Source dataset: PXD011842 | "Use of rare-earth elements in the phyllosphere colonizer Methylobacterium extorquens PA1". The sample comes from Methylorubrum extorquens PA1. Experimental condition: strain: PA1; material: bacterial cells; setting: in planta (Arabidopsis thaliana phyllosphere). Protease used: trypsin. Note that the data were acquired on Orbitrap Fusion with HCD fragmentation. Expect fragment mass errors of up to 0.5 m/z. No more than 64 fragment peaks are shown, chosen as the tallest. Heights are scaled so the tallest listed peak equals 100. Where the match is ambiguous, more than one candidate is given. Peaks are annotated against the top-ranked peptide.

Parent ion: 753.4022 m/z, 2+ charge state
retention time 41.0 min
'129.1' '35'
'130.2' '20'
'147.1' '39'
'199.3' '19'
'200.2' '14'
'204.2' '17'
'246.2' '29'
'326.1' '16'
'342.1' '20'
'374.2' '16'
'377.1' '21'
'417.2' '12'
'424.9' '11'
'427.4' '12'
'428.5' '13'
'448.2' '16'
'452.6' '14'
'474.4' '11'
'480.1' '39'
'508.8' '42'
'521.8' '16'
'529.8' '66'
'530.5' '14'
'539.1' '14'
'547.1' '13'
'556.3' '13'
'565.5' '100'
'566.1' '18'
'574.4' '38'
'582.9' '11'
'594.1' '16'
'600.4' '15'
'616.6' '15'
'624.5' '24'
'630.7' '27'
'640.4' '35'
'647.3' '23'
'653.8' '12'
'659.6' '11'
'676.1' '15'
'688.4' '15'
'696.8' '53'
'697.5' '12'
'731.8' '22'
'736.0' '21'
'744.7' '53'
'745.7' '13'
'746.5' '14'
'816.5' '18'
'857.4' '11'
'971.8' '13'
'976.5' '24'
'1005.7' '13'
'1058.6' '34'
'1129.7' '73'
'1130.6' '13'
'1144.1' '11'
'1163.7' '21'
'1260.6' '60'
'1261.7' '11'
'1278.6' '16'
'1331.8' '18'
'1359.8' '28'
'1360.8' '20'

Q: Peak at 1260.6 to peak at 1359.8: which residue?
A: The match is valine (V): gap 99.2, residue mass 99.1.

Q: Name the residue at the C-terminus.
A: That is lysine (K).

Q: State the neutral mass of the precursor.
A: Neutral mass = 2 × (m/z − 1.00728) = 1504.790 Da.

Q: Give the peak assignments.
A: 147.1 y1+ | 246.2 y2+ | 377.1 y3+ | 448.2 y4+ | 547.1 y5+ | 976.5 y9+ | 696.8 y12++ | 374.2 b3+ | 1058.6 b9+ | 529.8 b9++ | 1129.7 b10+ | 565.5 b10++ | 1260.6 b11+ | 1359.8 b12+ | 129.1 y1-H2O+ | 1278.6 y11-NH3+ | 480.1 b8++ or y9-H2O++ | 744.7 precursor-H2O++ | 1130.6 b10+ isotope | 1261.7 b11+ isotope | 1360.8 b12+ isotope

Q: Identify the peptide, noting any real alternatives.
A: LPYRPATC[+57.0215]VAMVK (0.99)

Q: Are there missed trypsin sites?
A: It has none.

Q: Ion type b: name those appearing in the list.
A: b3, b9, b10, b11 and b12.

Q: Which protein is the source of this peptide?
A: Collagen-like protein (TK0001_5335, A0A2N9AX65), residues 107 to 119 (other genes whose proteins hold it: 1).

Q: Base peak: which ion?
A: The peak at m/z 565.5 is the ion b10++, which here means the first 10 residues (LPYRPATCVA), charge 2+.